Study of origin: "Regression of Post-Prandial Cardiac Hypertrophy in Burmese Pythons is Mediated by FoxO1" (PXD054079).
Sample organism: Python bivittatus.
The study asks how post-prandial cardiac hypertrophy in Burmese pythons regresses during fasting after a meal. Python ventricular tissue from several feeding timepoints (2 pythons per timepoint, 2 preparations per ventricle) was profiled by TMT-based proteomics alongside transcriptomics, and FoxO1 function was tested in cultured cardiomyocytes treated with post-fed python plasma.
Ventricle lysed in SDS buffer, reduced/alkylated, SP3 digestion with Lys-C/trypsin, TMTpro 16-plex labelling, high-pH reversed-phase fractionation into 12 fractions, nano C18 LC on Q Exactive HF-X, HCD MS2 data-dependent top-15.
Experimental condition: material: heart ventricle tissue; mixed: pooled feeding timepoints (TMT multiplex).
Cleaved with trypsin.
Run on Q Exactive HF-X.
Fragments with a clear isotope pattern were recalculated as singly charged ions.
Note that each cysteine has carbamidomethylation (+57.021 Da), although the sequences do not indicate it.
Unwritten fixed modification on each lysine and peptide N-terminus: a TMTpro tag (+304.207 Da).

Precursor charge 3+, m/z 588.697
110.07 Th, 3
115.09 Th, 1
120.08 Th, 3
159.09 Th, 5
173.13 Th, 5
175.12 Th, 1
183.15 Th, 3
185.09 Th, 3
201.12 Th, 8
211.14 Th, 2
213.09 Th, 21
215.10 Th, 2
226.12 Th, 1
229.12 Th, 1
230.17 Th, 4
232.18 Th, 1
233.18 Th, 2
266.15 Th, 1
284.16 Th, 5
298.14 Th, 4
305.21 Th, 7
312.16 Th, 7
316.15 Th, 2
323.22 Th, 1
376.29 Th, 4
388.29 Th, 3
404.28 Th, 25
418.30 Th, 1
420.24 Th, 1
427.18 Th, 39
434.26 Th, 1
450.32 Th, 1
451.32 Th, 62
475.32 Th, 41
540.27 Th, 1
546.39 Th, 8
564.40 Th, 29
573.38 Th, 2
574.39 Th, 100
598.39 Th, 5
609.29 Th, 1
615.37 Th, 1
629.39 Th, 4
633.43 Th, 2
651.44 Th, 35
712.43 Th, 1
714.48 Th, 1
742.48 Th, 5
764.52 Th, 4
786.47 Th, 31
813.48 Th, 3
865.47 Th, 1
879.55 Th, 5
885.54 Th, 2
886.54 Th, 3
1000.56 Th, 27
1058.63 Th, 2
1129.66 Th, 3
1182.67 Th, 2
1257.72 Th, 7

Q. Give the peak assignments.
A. 451.32: y1 +K; 564.40: y2 +L; 651.44: y3 +S; 764.52: y4 +L; 879.55: y5 +D; 404.28: b1 +V; 475.32: b2 +A; 574.39: b3 +V; 786.47: b5 +PD; 885.54: b6 +V; 1000.56: b7 +D; 633.43: y3-H2O; 1182.67: b9-H2O; 376.29: a1; 546.39: a3; 173.13: internal LS-CO; 185.09: internal PD-CO; 201.12: internal LS; 213.09: internal PD; 215.10: internal DV; 229.12: internal DL; 298.14: internal DLS-H2O; 312.16: internal VPD; 316.15: internal DLS; 427.18: internal PDVD; 540.27: internal PDVDL; 305.21: whole tag

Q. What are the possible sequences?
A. VAVPDVDLSLK
Confidence in the match: 99%

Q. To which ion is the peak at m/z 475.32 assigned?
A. m/z 475.32 represents b2, namely the first 2 residues (VA), charge 1+.

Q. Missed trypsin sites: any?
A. Count: 0.

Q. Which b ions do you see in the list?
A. b1, b2, b3, b5, b6 and b7.